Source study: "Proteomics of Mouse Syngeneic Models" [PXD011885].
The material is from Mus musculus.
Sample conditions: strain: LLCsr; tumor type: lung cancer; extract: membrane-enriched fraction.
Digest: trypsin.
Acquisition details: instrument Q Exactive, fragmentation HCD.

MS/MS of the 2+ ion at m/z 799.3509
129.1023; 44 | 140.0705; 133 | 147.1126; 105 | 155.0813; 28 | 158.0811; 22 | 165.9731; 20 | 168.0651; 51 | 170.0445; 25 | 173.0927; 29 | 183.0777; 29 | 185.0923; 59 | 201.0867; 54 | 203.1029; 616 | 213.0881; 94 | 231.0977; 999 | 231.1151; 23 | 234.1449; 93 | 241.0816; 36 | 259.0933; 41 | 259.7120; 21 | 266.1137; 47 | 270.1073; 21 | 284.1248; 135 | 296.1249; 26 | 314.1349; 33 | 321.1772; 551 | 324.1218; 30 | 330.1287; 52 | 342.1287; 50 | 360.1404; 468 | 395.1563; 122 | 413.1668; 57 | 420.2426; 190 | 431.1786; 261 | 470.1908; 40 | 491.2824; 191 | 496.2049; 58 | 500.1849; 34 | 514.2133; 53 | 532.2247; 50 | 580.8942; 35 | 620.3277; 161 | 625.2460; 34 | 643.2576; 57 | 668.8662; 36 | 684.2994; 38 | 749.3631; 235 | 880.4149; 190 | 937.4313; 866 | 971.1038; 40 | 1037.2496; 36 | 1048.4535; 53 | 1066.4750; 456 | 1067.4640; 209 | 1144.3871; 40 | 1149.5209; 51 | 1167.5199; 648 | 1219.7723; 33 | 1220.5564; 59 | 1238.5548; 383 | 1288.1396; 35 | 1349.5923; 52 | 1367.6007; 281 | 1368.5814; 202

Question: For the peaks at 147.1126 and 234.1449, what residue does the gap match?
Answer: gap=87.0323; residue=serine (S); residue mass=87.0320

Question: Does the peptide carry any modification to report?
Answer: No.

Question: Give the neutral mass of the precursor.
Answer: That works out to 1596.687 Da: (m/z − 1.00728) × 2.

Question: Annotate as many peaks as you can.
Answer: 129.1023 -> y1-H2O, 147.1126 -> y1, 155.0813 -> internal AT-H2O, 173.0927 -> internal AT, 183.0777 -> internal EA-H2O, 201.0867 -> internal EA, 203.1029 -> a2, 213.0881 -> b2-H2O, 231.0977 -> b2, 234.1449 -> y2, 241.0816 -> internal EE-H2O, 259.0933 -> internal EE, 321.1772 -> y3, 330.1287 -> internal EEA, 342.1287 -> b3-H2O, 360.1404 -> b3, 413.1668 -> b4-H2O, 420.2426 -> y4, 431.1786 -> b4, 491.2824 -> y5, 514.2133 -> b5-H2O, 532.2247 -> b5, 620.3277 -> y6, 643.2576 -> b6-H2O, 684.2994 -> y13^2, 749.3631 -> y7, 880.4149 -> y8, 937.4313 -> y9, 1048.4535 -> y10-H2O, 1066.4750 -> y10, 1149.5209 -> y11-H2O, 1167.5199 -> y11, 1220.5564 -> y12-H2O, 1238.5548 -> y12, 1349.5923 -> y13-H2O, 1367.6007 -> y13

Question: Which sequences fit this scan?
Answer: TEEATEGMEEAVSSK (prob. 0.99)

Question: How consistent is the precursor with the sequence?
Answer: The expected m/z is 799.3485, making the error +3.0 ppm.